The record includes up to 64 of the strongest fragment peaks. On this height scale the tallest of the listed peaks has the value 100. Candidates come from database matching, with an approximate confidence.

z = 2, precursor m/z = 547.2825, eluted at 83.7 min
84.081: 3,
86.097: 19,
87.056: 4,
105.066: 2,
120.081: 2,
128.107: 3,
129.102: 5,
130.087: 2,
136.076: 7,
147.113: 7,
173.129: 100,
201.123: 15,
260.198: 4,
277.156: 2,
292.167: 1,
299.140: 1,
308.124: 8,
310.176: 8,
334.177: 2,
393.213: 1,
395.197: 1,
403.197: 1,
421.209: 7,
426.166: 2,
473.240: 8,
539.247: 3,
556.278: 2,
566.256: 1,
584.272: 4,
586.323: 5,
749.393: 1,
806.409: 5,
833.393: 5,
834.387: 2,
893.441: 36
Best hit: SISGYLYYK
Match probability: 99%
Modifications: none
Formula: C53H76N10O15
Theoretical neutral mass: 1092.5492 Da
Mass error: +1.2 ppm
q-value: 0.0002
Source protein: ATP-dependent helicase NAM7 (NAM7, P30771)
Location: 374-382
Observed mass: 1092.550 Da
Order taken from the database: S1-I2
Marked peaks: 84.081 K-NH3 immonium; 86.097 L/I immonium; 129.102 y1-H2O; 130.087 y1-NH3; 136.076 Y immonium; 147.113 y1; 173.129 a2; 201.123 b2; 277.156 int. YL; 292.167 y2-H2O; 308.124 int. SGY; 310.176 y2; 334.177 int. GYL; 395.197 y6-NH3++; 421.209 int. ISGY; 473.240 y3; 586.323 y4; 749.393 y5; 806.409 y6; 893.441 y7

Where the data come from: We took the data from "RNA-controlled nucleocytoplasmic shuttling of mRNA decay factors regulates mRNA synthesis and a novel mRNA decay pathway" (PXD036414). This one is from Saccharomyces cerevisiae. Sample details: treatment: anti-FLAG pull-down (bait Xrn1-FLAG); extract: SDS-PAGE in-gel tryptic digest. Enzyme: trypsin. Instrument = Q Exactive; fragmentation = HCD.